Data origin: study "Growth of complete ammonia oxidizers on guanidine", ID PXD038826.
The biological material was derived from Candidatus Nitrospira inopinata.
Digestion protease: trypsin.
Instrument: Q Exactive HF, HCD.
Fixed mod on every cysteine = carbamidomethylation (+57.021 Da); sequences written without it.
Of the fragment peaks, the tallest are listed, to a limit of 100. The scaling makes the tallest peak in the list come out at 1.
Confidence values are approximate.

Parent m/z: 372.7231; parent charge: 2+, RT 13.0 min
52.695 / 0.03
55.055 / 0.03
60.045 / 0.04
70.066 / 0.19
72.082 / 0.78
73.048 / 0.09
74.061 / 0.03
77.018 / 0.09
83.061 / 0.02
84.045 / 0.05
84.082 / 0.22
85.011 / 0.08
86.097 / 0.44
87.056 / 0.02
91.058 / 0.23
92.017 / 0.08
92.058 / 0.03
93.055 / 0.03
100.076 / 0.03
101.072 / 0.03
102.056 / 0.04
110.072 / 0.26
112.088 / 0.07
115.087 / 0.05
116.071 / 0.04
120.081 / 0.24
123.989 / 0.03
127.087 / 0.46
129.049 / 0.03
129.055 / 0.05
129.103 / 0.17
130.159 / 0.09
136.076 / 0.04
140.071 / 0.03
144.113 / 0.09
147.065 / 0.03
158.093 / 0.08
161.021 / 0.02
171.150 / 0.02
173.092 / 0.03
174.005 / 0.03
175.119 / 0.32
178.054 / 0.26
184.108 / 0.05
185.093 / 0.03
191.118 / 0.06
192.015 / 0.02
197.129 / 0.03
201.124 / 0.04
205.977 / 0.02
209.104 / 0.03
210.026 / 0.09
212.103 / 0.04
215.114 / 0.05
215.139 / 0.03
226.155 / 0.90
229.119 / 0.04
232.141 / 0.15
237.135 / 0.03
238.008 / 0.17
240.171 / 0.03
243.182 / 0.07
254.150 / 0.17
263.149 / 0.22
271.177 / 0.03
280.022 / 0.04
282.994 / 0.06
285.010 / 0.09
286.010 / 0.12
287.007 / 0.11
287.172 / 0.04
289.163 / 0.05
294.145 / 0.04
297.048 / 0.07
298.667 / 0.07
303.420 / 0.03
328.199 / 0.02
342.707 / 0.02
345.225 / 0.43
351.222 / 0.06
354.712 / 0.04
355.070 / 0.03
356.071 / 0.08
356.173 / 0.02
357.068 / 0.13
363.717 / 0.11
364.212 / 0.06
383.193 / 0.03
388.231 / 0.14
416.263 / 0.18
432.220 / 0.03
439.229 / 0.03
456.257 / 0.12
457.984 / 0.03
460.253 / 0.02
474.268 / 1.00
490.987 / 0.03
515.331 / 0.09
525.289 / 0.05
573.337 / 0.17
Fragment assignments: immonium V = 72.082, immonium T = 74.061, immonium Q-NH3 = 84.045, immonium L/I = 86.097, a1 = 101.072, immonium R-NH3 = 112.088, y1-NH3 = 158.093, y1 = 175.119, b2-H2O = 212.103, y2-NH3 = 271.177, y3-NH3 = 328.199, y3 = 345.225, p-H2O^2 = 363.717, p-NH3^2 = 364.212, b4-NH3 = 383.193, y4 = 416.263, b5-H2O = 439.229, y5 = 515.331
Leading candidate: QTVAGLR
P(correct): 90%
Mods: none
Molecular formula: C31H57N11O10
Monoisotopic mass: 743.4290 Da
Share of listed intensity explained: 26%
Bonds covered: 4 of 6
Protein's organism: Candidatus Nitrospira
Precursor neutral mass: 743.432 Da
Order not fixed by the main ion series: Q1-T2, G5-L6